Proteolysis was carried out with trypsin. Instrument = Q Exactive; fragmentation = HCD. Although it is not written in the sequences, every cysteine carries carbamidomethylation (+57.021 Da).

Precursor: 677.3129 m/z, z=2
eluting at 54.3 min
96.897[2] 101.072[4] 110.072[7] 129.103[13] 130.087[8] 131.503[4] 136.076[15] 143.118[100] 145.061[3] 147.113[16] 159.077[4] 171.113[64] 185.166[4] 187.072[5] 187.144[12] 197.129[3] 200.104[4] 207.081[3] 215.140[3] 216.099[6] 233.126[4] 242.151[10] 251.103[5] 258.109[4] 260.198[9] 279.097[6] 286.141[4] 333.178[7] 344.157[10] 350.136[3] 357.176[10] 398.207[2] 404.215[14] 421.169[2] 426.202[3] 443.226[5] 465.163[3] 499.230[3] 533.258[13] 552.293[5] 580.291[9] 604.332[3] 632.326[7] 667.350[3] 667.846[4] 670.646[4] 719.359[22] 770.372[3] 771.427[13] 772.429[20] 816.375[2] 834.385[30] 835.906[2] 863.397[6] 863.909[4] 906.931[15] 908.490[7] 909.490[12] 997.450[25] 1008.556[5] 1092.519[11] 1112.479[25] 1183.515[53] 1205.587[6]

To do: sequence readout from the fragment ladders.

Precursor neutral mass is 1352.611 Da (m/z 677.3129, charge state 2+).

Here is the y series, read from the C-terminus and starting from water plus a proton (19.018):
y1 147.113: +128.095 = K
y? 333.178: +186.065 = possibly W, or A + D, or E + G
y? 404.215: +71.037 = A
y? 533.258: +129.043 = E
y? 632.326: +99.068 = V
y? 719.359: +87.033 = S
y? 834.385: +115.026 = D
y? 997.450: +163.065 = Y
y? 1112.479: +115.029 = perhaps D
y? 1183.515: +71.036 = A
Step from the last y ion to MH+: 170.10 = possibly A + V, or G + L/I

b ions in order from the N-terminus, measured from a proton (1.007):
b2 171.113: +170.106 = possibly A + V, or G + L/I
b3 242.151: +71.038 = A
b4 357.176: +115.025 = perhaps D

These singly charged ions give only part of the sequence: [gap 170.106]A[gap 115.025]YDSVEA[gap 186.065]K.

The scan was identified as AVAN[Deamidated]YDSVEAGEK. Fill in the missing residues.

170.106 Da is AV, whose residues add up to 170.106.
115.025 Da is N[Deamidated], whose residues add up to 115.027.
186.065 Da is GE, whose residues add up to 186.064.
Calculated mass 1352.610 Da; observed 1352.611 Da.

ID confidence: firm
Labelled peaks: 129.103 (y1-H2O); 130.087 (y1-NH3); 136.076 (immonium Y); 143.118 (a2); 147.113 (y1); 159.077 (int(AN[Deamidated]-CO)); 171.113 (b2); 187.072 (int(AN[Deamidated])); 242.151 (b3); 251.103 (int(N[Deamidated]Y-CO)); 258.109 (int(EAG)); 279.097 (int(N[Deamidated]Y)); 286.141 (int(VAN[Deamidated])); 333.178 (y3); 350.136 (int(AN[Deamidated]Y)); 357.176 (b4); 404.215 (y4); 465.163 (int(AN[Deamidated]YD)); 499.230 (y9++); 533.258 (y5); 632.326 (y6); 719.359 (y7); 816.375 (y8-H2O); 834.385 (y8); 997.450 (y9); 1112.479 (y10); 1183.515 (y11)